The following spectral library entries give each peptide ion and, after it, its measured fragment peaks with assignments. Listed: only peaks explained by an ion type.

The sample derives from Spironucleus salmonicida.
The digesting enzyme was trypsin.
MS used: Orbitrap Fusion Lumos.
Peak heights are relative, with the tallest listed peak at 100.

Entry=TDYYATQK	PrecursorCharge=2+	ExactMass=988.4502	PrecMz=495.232
129.10  49 "y1-H2O"
136.08  100 "immonium Y"
147.11  21 "y1"
189.09  29 "a2"
217.08  50 "b2"
376.22  34 "y3"
447.25  47 "y4"
610.31  54 "y5"
773.38  33 "y6"
Posterior probability: 99%

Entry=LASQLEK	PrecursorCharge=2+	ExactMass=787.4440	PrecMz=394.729
129.10  13 "y1-H2O"
147.11  7 "y1"
157.13  34 "a2"
185.13  16 "b2"
258.14  10 "y2-H2O"
276.16  16 "y2"
287.13  7 "int ASQ"
329.18  14 "y6-H2O^2"
382.21  2 "b4-H2O"
389.24  22 "y3"
400.22  3 "b4"
458.22  3 "int SQLE"
500.27  2 "y4-NH3"
517.30  3 "y4"
586.32  7 "y5-H2O"
604.33  100 "y5"
657.36  16 "y6-H2O"
675.37  92 "y6"
Posterior probability: 99%